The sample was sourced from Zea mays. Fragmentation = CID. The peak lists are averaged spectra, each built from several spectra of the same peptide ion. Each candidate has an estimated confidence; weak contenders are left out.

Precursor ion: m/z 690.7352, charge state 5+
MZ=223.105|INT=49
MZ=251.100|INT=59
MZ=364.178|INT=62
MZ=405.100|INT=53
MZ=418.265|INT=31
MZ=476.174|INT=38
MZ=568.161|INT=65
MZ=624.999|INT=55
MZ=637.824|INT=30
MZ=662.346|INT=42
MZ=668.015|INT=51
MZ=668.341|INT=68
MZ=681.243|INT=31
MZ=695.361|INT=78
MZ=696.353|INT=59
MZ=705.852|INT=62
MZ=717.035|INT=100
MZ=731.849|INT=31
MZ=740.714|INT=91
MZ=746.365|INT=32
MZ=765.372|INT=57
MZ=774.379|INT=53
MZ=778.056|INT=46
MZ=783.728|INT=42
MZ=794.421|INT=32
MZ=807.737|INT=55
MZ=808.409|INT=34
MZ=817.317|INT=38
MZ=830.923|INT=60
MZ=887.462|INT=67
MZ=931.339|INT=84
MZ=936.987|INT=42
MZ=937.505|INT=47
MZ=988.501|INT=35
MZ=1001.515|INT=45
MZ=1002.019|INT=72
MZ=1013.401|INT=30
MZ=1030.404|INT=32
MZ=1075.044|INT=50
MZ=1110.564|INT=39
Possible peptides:
- SYLYC(cam)EDVAEAFEVILHHGEVGHVYNIGTK	0.99
Chemical formula: C156H229N39O48S; Matched intensity: 78%; Order not fixed by the main ion series: S1-Y2, Y4-D7, H18-V21, G22-H23, Y25-N26, I27-K30
Ions assigned: 717.035 y19+++ | 740.714 y20+++ | 931.339 b7 | 695.361 y6 | 1002.019 y18++ isotope | 668.341 y18+++ isotope | 887.462 y16++ | 568.161 internal YC(cam)ED | 364.178 b3 | 705.852 y13++ | 830.923 y15++ | 251.100 b2 | 696.353 y6 isotope | 765.372 y14-H2O++ | 624.999 y17+++ | 405.100 internal C(cam)ED | 774.379 y14++ | 668.015 y18+++ | 1075.044 y19++ | 223.105 a2 | 1001.515 y18++ | 936.987 y17++ | 783.728 y21+++ | 1110.564 y20++ | 988.501 y9 | 794.421 y7 | 1030.404 b8 | 418.265 y4